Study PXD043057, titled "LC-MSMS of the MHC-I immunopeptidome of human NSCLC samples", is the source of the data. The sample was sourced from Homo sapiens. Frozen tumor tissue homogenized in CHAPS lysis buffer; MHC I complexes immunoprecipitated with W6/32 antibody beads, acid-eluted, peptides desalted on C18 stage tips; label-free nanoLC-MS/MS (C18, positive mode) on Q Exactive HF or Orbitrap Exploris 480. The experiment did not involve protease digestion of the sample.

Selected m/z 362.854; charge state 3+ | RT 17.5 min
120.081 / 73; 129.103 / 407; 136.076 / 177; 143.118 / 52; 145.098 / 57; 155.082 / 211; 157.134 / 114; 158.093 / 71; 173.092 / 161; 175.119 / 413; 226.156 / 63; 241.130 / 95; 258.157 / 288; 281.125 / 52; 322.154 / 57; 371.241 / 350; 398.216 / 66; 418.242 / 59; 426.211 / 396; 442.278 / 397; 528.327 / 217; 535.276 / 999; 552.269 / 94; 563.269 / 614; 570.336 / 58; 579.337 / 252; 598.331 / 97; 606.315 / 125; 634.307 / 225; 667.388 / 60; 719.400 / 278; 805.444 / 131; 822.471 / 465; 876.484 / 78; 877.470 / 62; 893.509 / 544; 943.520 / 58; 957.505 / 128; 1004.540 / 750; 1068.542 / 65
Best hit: EASRHAIM(ox)R
Match confidence: high, 90%
PTMs: oxidation on M8 | Monoisotopic mass: 1085.5400 Da | Explained intensity: 49% | From protein: Catenin beta-1 (CTNNB1, P35222) | Residues whose order the peaks leave open: A2-I7
Assigned peaks: 158.093 -> y1-NH3, 173.092 -> a2, 175.119 -> y1, 258.157 -> y2-CH4SO, 322.154 -> y2, 371.241 -> y3-CH4SO, 426.211 -> b4-H2O, 442.278 -> y4-CH4SO, 563.269 -> b5-H2O, 579.337 -> y5-CH4SO, 634.307 -> b6-H2O, 822.471 -> y7-CH4SO, 893.509 -> y8-CH4SO, 957.505 -> y8